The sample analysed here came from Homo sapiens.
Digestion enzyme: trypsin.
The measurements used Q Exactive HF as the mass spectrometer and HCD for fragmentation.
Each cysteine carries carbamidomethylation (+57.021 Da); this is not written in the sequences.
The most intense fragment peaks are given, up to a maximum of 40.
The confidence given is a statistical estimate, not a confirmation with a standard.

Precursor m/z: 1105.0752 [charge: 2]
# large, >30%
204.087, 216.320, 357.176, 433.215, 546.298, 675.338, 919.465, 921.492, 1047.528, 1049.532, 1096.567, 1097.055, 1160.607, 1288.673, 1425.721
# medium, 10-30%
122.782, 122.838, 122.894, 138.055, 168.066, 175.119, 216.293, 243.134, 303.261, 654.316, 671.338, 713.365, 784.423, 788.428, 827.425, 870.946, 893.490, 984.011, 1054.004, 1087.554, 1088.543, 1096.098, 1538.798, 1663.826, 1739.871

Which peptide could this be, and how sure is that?
IENLSNLHQLQMLELGSNR (99%)

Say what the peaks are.
y1 = 175.119; y4 = 433.215; y5 = 546.298; y6 = 675.338; y7 = 788.428; y8 = 919.465; y9 = 1047.528; y10 = 1160.607; y11 = 1288.673; y12 = 1425.721; y12 2+ = 713.365; y13 = 1538.798; y15 = 1739.871; y17 2+ = 984.011; b2 = 243.134; b3 = 357.176; b6 = 671.338; b7 = 784.423; b8 = 921.492; b9 = 1049.532; b14 = 1663.826; b6-NH3 = 654.316; prec-NH3 2+ = 1096.567

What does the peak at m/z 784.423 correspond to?
For m/z 784.423, the assignment is b7: the first 7 residues (IENLSNL), charge 1+.